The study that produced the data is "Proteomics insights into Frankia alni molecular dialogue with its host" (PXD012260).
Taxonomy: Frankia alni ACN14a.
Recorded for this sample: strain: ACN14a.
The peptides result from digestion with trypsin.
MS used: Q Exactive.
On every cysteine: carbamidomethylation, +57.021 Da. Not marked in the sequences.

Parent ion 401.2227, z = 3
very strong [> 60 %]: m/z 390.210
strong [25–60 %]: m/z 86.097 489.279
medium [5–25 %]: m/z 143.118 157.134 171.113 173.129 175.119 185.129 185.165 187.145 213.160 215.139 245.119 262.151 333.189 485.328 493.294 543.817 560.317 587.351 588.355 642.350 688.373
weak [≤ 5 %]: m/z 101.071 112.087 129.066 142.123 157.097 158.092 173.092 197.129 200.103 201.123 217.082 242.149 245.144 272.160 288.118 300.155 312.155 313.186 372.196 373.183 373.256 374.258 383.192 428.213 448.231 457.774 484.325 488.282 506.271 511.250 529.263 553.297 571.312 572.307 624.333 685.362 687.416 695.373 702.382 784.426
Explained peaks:
175.12 → y1 +R
262.15 → y2 +S
333.19 → y3 +A
390.21 → y4 +G
489.28 → y5 +V
245.14 → y5^2
560.32 → y6 +A
688.37 → y8 +GA
185.13 → b2 +LA
300.16 → b3 +D
571.31 → b6 +TLG
642.35 → b7 +A
158.09 → y1-17
372.20 → y4-18
373.18 → y4-17
784.43 → y9-17
383.19 → b4-18
553.30 → b6-18
624.33 → b7-18
695.37 → b8-18
157.13 → a2
272.16 → a3
101.07 → GA-28 internal
129.07 → GA internal
143.12 → LG-28 internal
157.10 → VG internal
171.11 → LG internal
187.15 → TL-28 internal
197.13 → TL-18 internal
200.10 → GAA internal
215.14 → TL internal
217.08 → DT internal
242.15 → LGA internal
288.12 → ADT internal
313.19 → LGAA internal
86.10 → L/I immonium
112.09 → R-17 immonium
Putative peptide: LADTLGAAVGASR (99%)
Error: +0.0 ppm; Intensity explained: 69%; Bond coverage: 10 of 12; Organism: Frankia alni